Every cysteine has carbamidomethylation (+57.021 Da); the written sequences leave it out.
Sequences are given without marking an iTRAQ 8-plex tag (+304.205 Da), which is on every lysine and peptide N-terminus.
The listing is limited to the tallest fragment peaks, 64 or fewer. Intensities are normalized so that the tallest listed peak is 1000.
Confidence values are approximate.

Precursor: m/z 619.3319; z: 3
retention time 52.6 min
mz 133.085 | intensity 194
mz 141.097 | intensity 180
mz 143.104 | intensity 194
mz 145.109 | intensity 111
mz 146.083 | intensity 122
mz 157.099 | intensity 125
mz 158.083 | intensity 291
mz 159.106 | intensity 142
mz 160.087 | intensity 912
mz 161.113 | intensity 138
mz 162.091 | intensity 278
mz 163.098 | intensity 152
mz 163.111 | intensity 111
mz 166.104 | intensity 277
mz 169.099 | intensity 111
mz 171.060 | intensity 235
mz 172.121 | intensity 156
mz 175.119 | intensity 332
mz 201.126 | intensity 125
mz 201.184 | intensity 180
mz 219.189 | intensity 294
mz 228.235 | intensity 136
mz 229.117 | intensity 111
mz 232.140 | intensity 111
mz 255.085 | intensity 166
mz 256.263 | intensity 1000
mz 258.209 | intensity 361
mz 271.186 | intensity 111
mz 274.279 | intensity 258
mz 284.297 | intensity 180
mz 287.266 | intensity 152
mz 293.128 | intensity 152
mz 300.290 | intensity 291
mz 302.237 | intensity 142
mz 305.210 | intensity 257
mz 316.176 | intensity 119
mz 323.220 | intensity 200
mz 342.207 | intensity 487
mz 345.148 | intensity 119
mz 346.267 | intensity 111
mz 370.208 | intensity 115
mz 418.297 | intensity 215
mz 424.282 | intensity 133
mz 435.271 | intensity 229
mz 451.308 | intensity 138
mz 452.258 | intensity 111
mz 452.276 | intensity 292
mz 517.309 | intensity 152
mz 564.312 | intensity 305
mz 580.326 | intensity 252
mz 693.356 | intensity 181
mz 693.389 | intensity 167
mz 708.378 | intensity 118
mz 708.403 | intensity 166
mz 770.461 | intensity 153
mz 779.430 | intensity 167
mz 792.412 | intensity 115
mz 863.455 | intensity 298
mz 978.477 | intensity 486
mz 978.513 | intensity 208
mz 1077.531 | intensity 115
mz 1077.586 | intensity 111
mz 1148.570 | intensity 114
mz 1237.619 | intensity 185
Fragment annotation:
* 175.119 = y1
* 435.271 = y3
* 564.312 = y4
* 693.356 = y5
* 792.412 = y6
* 863.455 = y7
* 978.477 = y8
* 452.276 = b1
* 708.403 = b3
* 779.430 = b4
* 424.282 = a1
* 305.210 = cleaved tag
ID: FQQAVDAVEEFLR, probability 99%
Molecular formula: C77[13C]7H130N21[15N]O25
Monoisotopic mass: 1854.9783 Da
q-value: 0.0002
Protein match: Cytokine-like nuclear factor N-PAC (Glyr1, Q922P9)
Species: Mus musculus
Precursor neutral mass: 1854.974 Da

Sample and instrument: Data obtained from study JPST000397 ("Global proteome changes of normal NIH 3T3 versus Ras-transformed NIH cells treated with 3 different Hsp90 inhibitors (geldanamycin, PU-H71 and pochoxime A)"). The origin of the sample is Mus musculus. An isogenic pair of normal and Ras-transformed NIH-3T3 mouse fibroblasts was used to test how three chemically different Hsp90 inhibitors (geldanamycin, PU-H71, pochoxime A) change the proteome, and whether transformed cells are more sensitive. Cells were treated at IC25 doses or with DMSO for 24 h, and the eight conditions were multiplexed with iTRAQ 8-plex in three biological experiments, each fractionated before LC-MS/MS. Experimental condition: material: cultured fibroblast cells; time: 24 h treatment; medium: DMEM with 10% fetal bovine serum; mixed in run: normal NIH-3T3 and Ras-transformed NIH-3T3 cells treated with vehicle (DMSO), geldanamycin, PU-H71 or pochoxime A. Protease used: trypsin. The peptides were measured on TripleTOF 5600.